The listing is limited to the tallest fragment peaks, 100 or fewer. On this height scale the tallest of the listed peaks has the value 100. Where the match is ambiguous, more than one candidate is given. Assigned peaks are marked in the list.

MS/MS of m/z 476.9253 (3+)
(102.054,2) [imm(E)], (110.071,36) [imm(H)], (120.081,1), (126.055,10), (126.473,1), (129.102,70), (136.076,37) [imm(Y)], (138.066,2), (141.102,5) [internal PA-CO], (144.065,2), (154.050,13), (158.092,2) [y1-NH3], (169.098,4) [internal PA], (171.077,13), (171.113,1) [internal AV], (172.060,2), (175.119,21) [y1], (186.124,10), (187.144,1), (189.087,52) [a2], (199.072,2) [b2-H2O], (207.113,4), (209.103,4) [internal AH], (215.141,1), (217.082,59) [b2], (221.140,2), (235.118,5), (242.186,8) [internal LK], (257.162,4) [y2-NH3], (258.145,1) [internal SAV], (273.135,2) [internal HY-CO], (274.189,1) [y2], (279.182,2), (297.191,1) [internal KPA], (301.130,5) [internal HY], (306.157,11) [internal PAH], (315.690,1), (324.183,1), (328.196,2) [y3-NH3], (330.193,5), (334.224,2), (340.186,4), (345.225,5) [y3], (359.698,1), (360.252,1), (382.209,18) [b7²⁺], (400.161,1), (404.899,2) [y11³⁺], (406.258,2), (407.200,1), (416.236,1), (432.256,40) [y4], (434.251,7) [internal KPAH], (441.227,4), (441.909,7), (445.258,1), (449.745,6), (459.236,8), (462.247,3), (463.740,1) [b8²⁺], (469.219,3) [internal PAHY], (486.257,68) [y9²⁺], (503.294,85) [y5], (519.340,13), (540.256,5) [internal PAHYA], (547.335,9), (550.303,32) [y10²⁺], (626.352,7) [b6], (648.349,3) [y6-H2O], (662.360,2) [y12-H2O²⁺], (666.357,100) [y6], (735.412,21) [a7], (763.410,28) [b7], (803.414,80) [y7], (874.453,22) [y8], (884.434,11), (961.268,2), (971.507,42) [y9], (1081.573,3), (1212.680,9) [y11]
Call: SELKPAHYASAVR (high)
Formula: C63H101N19O19
Error: +1.4 ppm
Intensity explained: 79%
Source protein: Uncharacterized protein (SMACR_08856, A0A8S8ZE45)
Position in protein: 52-64
Organism: Sordaria macrospora
Neutral mass: 1427.754 Da

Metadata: organism=Sordaria macrospora. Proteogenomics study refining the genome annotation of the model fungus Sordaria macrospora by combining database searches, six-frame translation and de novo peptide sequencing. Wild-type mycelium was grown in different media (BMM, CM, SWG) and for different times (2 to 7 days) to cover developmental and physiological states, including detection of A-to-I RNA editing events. Proteins were proteolysed with trypsin.